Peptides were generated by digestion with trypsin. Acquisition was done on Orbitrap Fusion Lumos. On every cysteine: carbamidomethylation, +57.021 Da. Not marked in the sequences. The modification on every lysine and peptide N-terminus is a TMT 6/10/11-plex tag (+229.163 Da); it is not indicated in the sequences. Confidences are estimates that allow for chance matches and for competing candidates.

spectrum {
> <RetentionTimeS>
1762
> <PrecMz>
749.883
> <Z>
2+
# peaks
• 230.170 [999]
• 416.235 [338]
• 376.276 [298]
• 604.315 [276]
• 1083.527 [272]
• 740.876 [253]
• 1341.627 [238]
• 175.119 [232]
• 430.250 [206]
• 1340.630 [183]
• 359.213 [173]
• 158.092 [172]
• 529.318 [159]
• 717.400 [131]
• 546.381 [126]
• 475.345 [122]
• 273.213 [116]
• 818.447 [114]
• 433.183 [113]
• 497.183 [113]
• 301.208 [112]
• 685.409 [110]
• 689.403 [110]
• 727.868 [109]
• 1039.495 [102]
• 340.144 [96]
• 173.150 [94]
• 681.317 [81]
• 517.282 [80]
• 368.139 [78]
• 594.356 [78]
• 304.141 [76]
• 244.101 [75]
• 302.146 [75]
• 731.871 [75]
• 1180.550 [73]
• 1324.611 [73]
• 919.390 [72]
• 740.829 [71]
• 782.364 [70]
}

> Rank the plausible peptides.
ADTSLTSSTSSGR
How sure: 99%

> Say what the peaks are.
175.119  y1 +R
681.317  y7
782.364  y8 +T
1083.527  y11 +TSL
301.208  b1 +A
416.235  b2 +D
517.282  b3 +T
604.315  b4 +S
717.400  b5 +L
818.447  b6 +T
158.092  y1-17
302.146  y3-17
1180.550  y12-18
273.213  a1
689.403  a5
740.876  precursor-18^2+
230.170  intact tag